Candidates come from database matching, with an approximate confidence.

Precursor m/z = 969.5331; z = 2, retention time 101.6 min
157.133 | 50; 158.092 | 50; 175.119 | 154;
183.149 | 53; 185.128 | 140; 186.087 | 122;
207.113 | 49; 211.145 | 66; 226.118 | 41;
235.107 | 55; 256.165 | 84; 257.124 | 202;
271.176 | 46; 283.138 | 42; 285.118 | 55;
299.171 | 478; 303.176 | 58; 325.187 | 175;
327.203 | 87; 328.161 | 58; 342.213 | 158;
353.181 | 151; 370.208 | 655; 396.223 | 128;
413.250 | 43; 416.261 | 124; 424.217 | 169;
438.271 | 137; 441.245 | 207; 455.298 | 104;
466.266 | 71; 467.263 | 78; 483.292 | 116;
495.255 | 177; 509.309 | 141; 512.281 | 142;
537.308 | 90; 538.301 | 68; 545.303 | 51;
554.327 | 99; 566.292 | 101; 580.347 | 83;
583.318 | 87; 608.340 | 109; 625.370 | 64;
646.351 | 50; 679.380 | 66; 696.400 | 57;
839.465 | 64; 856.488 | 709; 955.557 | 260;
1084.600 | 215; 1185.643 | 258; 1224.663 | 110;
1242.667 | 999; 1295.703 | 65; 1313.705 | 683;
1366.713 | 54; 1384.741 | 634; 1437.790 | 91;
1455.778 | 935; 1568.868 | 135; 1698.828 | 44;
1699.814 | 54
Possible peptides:
#1 LANAIAAAGTEVPLTELQR 0.99
Molecular formula: C84H144N24O28
Mass error: -3.4 ppm
Bonds covered: 16 of 18
Protein: OmpA domain protein (SPO0055, Q5LWK2)
Position in protein: 376-394
Organism: Ruegeria pomeroyi
Observed mass: 1937.052 Da
Assigned peaks: 157.133 = a2, 158.092 = y1-NH3, 175.119 = y1, 183.149 = int(PL-CO), 185.128 = b2, 186.087 = int(AN), 211.145 = int(PL), 256.165 = int(AIA), 257.124 = int(ANA), 271.176 = a3, 299.171 = b3, 303.176 = y2, 327.203 = int(AIAA), 342.213 = a4, 353.181 = b4-NH3, 370.208 = b4, 416.261 = y3, 455.298 = a5, 466.266 = b5-NH3, 483.292 = b5, 537.308 = b6-NH3, 545.303 = y4, 554.327 = b6, 608.340 = b7-NH3, 625.370 = b7, 646.351 = y5, 679.380 = b8-NH3, 696.400 = b8, 839.465 = y7-NH3, 856.488 = y7, 955.557 = y8, 1084.600 = y9, 1185.643 = y10, 1224.663 = y11-H2O, 1242.667 = y11, 1295.703 = y12-H2O, 1313.705 = y12, 1384.741 = y13, 1455.778 = y14, 1568.868 = y15

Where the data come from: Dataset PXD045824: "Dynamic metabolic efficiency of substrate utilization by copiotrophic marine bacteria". The study's record names Alteromonas macleodii and Ruegeria pomeroyi DSS-3. Recorded for this sample: strain: DSS-3; material: cells; medium: acetate. The protease here was trypsin. Mass spectrometer used: Orbitrap Fusion.